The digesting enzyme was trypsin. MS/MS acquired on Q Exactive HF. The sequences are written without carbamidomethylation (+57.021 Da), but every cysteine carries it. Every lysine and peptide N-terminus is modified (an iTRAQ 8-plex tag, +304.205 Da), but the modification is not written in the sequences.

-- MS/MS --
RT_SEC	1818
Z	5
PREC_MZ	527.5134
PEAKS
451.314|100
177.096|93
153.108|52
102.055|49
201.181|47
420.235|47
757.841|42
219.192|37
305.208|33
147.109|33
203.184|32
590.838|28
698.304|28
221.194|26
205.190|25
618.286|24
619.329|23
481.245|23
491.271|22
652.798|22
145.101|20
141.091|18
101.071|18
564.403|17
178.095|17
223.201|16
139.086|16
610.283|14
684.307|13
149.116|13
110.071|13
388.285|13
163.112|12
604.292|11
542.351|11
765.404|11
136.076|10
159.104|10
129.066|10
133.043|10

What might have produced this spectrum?
DAQEKLEQAEKK
Probability: 0.99
Not ruled out: none

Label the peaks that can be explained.
451.314	y1
542.351	y4²⁺
420.235	b1
491.271	b2
619.329	b3
590.838	b5²⁺
101.071	immonium Q
102.055	immonium E
305.208	intact tag

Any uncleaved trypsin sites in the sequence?
The peptide has 2, after K5 and K11.

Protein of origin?
Tropomyosin alpha-4 chain (TPM2, A0A8C2P9W8), residues 203 to 214.